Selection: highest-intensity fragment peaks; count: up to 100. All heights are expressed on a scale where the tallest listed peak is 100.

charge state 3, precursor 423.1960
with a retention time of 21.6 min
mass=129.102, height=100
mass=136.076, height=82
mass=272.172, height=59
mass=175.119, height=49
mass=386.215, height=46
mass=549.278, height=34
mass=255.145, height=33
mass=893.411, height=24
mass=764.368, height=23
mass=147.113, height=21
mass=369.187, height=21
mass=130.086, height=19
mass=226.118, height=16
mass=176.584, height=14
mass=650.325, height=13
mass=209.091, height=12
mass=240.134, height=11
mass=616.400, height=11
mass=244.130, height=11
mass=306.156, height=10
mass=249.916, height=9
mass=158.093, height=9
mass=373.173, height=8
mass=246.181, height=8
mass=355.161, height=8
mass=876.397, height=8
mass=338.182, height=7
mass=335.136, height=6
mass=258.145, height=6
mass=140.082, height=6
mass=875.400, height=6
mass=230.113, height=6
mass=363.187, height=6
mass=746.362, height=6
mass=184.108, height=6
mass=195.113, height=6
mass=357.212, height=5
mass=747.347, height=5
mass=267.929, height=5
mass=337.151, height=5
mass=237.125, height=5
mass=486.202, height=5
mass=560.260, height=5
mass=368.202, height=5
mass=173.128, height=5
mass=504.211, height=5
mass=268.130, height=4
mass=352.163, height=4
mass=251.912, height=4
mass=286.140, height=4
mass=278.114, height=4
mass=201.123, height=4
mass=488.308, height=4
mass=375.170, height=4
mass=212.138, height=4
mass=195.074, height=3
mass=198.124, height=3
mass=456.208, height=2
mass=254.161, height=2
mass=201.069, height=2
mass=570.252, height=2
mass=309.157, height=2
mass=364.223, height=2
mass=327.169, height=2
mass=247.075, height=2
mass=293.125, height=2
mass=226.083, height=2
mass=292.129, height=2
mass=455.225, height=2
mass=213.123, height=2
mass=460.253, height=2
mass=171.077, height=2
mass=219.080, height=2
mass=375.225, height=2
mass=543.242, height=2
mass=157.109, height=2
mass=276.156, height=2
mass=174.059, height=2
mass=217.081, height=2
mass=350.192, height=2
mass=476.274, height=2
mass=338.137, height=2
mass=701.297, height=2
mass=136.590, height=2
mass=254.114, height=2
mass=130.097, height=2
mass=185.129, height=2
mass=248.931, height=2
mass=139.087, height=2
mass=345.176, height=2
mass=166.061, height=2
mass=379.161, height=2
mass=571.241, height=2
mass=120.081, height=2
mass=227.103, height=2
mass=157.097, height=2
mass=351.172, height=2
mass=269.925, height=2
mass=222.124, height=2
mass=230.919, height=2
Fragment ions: 175.119 is y1; 272.172 is y2; 136.590 is y2++; 386.215 is y3; 549.278 is y4; 650.325 is y5; 764.368 is y6; 893.411 is y7; 247.075 is b2; 375.170 is b3; 504.211 is b4; 157.109 is y1-H2O; 158.093 is y1-NH3; 254.161 is y2-H2O; 255.145 is y2-NH3; 368.202 is y3-H2O; 369.187 is y3-NH3; 746.362 is y6-H2O; 747.347 is y6-NH3; 875.400 is y7-H2O; 560.260 is y9-NH3++; 486.202 is b4-H2O; 701.297 is b6-H2O; 219.080 is a2; 240.134 is internal KE-H2O; 244.130 is internal DK; 258.145 is internal KE; 278.114 is internal YN; 355.161 is internal DKE-H2O; 373.173 is internal DKE; 379.161 is internal NTY; 136.076 is imm(Y)
Possible identities:
* MDKENTYNPR, probability 0.99
Share of listed intensity explained: 55%
Bonds covered: 8 of 9
Protein: Alpha-1,4 glucan phosphorylase (glgP, Q73JK7)
Residues: 697-706
Protein's organism: Treponema denticola
Precursor neutral mass: 1266.566 Da
Residues whose order the peaks leave open: M1-D2

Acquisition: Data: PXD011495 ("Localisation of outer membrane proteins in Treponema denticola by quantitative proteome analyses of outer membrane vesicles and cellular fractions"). Sample species: Treponema denticola ATCC 35405. Experimental condition: strain: ATCC 35405. The protease here was trypsin. Acquisition was done on Q Exactive.